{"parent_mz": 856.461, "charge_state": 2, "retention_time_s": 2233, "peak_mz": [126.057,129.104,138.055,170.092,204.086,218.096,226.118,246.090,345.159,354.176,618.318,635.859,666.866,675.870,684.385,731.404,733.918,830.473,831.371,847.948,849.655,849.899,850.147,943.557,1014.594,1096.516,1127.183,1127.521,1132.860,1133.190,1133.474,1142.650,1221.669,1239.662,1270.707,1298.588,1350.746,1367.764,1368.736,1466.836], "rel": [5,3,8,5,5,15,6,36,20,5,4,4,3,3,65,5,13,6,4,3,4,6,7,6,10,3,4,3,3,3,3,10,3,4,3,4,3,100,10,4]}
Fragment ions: 1367.764 = y12, 684.385 = y12^2, 246.090 = b2, 345.159 = b3, 218.096 = a2, 733.918 = y13^2, 1142.650 = y10, 1014.594 = y9, 830.473 = y7, 943.557 = y8, 226.118 = int(PQ), 731.404 = y6, 354.176 = int(PQQ), 1466.836 = y13, 618.318 = y5, 635.859 = y11^2, 1350.746 = y12-NH3, 1270.707 = y11, 847.948 = precursor-NH3^2, 675.870 = y12-NH3^2
Candidates, best first:
* NMVPQQALVIREGEK [99%]
Matched intensity: 78%; Cleavages seen: 9 of 14; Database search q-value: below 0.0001

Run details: The study's record names Homo sapiens and Mus musculus. Sample conditions: strain: C57BL/6; material: cerebellum; genotype: wild type; extract: whole tissue lysate (8 M urea); method: Orbitrap Exploris 480. The digesting enzyme was trypsin. The experiment used HCD for fragmentation.